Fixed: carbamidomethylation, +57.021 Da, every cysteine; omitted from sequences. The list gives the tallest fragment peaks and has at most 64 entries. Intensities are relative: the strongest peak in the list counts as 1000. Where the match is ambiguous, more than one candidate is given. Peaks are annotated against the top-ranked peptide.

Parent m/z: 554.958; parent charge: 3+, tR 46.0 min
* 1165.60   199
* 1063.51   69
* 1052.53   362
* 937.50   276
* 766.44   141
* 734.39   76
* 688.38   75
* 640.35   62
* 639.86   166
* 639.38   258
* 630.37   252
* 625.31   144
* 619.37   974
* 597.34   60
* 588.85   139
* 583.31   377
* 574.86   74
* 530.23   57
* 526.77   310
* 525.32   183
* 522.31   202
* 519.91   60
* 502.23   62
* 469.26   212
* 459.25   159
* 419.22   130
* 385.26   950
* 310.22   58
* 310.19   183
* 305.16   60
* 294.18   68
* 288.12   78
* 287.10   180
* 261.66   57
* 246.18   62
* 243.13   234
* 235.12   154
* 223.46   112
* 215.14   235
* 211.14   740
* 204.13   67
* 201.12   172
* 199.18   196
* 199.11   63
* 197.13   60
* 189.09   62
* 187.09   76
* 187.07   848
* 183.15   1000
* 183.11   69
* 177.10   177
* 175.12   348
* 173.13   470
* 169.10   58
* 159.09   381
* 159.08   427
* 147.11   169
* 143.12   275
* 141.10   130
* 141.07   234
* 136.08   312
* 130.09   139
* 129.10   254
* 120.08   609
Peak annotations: 175.12 = y1; 385.26 = y3; 522.31 = y4; 261.66 = y4^2+; 619.37 = y5; 310.19 = y5^2+; 766.44 = y6; 937.50 = y8; 469.26 = y8^2+; 1052.53 = y9; 526.77 = y9^2+; 1165.60 = y10; 583.31 = y10^2+; 688.38 = y12^2+; 459.25 = y12^3+; 187.07 = b2; 288.12 = b3; 159.08 = a2; 183.15 = internal-PL-CO; 199.11 = internal-TP; 211.14 = internal-PL; 235.12 = internal-PH; 287.10 = internal-DGN; 120.08 = imm F
Best candidate: GETPLIDGNFPHPIR
Assignment confidence: secure
Other candidates: nothing close
Modified residues: none | Theoretical neutral mass: 1661.8526 Da | Backbone bonds with an ion: 10 of 14 | Protein: Nuclear movement protein nudC (BJF96_g841, A0A2J8EES7) | Position in protein: 66-80 | Organism: Verticillium dahliae | Neutral mass: 1661.852 Da

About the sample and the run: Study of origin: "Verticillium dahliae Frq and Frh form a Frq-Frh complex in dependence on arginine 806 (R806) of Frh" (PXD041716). Source species: Verticillium dahliae JR2. The study tests whether the clock proteins Frq and Frh of the plant pathogenic fungus Verticillium dahliae form a complex, and whether this depends on arginine 806 of Frh. GFP pull-downs from strains expressing Frh-GFP or Frh(R806H)-GFP were compared with a wild-type control carrying free GFP, in three biological replicates. The protein sample was treated with trypsin for digestion. Recorded with HCD fragmentation (instrument: Q Exactive HF).